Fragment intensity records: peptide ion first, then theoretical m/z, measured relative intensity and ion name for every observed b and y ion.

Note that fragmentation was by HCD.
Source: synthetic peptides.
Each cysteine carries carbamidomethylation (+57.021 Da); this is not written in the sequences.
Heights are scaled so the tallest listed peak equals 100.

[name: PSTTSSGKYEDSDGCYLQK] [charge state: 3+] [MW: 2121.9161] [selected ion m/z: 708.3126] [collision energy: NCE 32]
[970.430] 100 = y8
[185.092] 83 = b2
[1013.439] 75 = y18++
[768.371] 66 = y6
[1085.457] 64 = y9
[1377.563] 62 = y11
[1214.499] 56 = y10
[969.923] 54 = y17++
[147.113] 41 = y1
[868.875] 41 = y15++
[275.171] 40 = y2
[388.255] 40 = y3
[919.399] 38 = y16++
[883.398] 34 = y7
[551.319] 30 = y4
[746.368] 21 = b8
[753.332] 21 = y12++
[825.359] 21 = y14++
[286.140] 15 = b3
[781.843] 15 = y13++
[387.187] 12 = b4
[474.219] 12 = b5
[1038.474] 10 = b10
[1562.679] 9 = y13
[786.810] 8 = b15++

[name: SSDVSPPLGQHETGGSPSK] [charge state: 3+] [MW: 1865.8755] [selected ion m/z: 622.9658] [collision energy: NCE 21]
[739.865] 100 = y15++
[696.349] 84 = y14++
[846.913] 24 = y17++
[290.098] 16 = b3
[789.400] 16 = y16++
[389.167] 13 = b4
[476.199] 11 = b5
[175.071] 6 = b2
[647.823] 5 = y13++
[542.755] 1 = y11++

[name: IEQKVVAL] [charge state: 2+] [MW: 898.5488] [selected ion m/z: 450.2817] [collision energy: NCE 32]
[132.102] 100 = y1
[203.139] 68 = y2
[243.134] 64 = b2
[598.356] 47 = b5
[697.424] 28 = b6
[657.429] 27 = y6
[768.461] 26 = b7
[786.472] 25 = y7
[371.193] 20 = b3
[529.371] 19 = y5
[499.287] 18 = b4
[302.207] 5 = y3